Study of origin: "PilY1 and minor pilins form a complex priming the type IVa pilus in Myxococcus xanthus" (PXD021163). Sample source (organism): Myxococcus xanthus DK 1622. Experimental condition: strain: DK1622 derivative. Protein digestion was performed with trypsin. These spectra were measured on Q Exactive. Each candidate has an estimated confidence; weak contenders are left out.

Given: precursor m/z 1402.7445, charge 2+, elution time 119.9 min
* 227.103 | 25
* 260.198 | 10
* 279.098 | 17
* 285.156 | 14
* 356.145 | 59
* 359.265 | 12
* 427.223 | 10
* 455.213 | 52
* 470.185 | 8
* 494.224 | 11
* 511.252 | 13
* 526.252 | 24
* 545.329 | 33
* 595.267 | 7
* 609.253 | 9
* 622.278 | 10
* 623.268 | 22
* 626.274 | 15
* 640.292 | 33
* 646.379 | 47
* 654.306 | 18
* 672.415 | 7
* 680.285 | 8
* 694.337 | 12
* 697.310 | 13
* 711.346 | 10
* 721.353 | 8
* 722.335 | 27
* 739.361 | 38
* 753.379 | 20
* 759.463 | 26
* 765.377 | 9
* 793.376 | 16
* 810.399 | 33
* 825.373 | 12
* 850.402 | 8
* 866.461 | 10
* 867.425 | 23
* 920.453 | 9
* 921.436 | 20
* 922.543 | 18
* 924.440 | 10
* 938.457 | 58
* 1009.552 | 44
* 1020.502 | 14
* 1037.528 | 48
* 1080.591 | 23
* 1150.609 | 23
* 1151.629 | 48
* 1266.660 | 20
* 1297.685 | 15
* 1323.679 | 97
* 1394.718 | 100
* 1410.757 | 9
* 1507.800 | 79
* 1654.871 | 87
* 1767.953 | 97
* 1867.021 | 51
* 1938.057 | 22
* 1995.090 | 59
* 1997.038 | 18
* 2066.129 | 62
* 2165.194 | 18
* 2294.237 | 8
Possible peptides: {"LGNPEEVAGAVLFLAGDAASYITGEVLK": "99%"}
PTMs: none; Monoisotopic mass: 2803.4644 Da; Error: +3.6 ppm; Matched intensity: 88%; Bond coverage: 21 of 27; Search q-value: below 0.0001; Taxon: Myxococcus xanthus; Neutral mass: 2803.474 Da; Order not shown by the fragments: L1-N3, P4-E5, S20-Y21, G24-E25, L27-K28
Peak assignments:
* 227.103 | 25 <int. PE>
* 260.198 | 10 <y2>
* 279.098 | 17 <?>
* 285.156 | 14 <b3>
* 356.145 | 59 <int. PEE>
* 359.265 | 12 <y3>
* 427.223 | 10 <?>
* 455.213 | 52 <int. PEEV>
* 470.185 | 8 <int. NPEE>
* 494.224 | 11 <b5-NH3>
* 511.252 | 13 <b5>
* 526.252 | 24 <int. PEEVA>
* 545.329 | 33 <y5>
* 595.267 | 7 <?>
* 609.253 | 9 <?>
* 622.278 | 10 <b6-H2O>
* 623.268 | 22 <b6-NH3>
* 626.274 | 15 <?>
* 640.292 | 33 <b6>
* 646.379 | 47 <y6>
* 654.306 | 18 <?>
* 672.415 | 7 <?>
* 680.285 | 8 <?>
* 694.337 | 12 <?>
* 697.310 | 13 <?>
* 711.346 | 10 <?>
* 721.353 | 8 <b7-H2O>
* 722.335 | 27 <b7-NH3>
* 739.361 | 38 <b7>
* 753.379 | 20 <?>
* 759.463 | 26 <y7>
* 765.377 | 9 <?>
* 793.376 | 16 <b8-NH3>
* 810.399 | 33 <b8>
* 825.373 | 12 <?>
* 850.402 | 8 <b9-NH3>
* 866.461 | 10 <?>
* 867.425 | 23 <b9>
* 920.453 | 9 <b10-H2O>
* 921.436 | 20 <b10-NH3>
* 922.543 | 18 <?>
* 924.440 | 10 <?>
* 938.457 | 58 <b10>
* 1009.552 | 44 <y9>
* 1020.502 | 14 <b11-NH3>
* 1037.528 | 48 <b11>
* 1080.591 | 23 <y10>
* 1150.609 | 23 <b12>
* 1151.629 | 48 <y11>
* 1266.660 | 20 <y12>
* 1297.685 | 15 <b13>
* 1323.679 | 97 <y13>
* 1394.718 | 100 <y14>
* 1410.757 | 9 <b14>
* 1507.800 | 79 <y15>
* 1654.871 | 87 <y16>
* 1767.953 | 97 <y17>
* 1867.021 | 51 <y18>
* 1938.057 | 22 <y19>
* 1995.090 | 59 <y20>
* 1997.038 | 18 <?>
* 2066.129 | 62 <y21>
* 2165.194 | 18 <y22>
* 2294.237 | 8 <y23>